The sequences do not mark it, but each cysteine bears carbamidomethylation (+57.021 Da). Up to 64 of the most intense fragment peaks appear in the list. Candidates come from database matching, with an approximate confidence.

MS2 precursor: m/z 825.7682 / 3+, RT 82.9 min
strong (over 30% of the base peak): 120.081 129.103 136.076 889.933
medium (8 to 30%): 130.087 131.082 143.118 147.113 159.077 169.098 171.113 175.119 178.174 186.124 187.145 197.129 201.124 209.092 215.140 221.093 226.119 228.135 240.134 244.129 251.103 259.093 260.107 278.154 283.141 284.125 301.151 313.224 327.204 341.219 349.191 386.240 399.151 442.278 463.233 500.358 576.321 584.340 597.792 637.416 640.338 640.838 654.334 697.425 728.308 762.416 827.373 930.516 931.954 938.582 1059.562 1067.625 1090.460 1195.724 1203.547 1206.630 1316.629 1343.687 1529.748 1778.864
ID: DKGIGLIPTVN[Ammonia-loss]SPGHMDAILNAMK
Confidence: 30%
Runners-up: other (70%)
Neutral mass: 2474.283 Da
Marked peaks: 147.113 y1; 278.154 y2; 349.191 y3; 463.233 y4; 576.321 y5; 1778.864 y17; 889.933 y17++; 244.129 b2; 301.151 b3; 584.340 b6; 697.425 b7; 129.103 y1-H2O; 130.087 y1-NH3; 226.119 b2-H2O; 283.141 b3-H2O; 284.125 b3-NH3; 228.135 GIG internal; 341.219 ILN internal

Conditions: Peptides were generated by digestion with trypsin. The mass spectrometer used was Orbitrap Fusion Lumos, with HCD as the fragmentation method.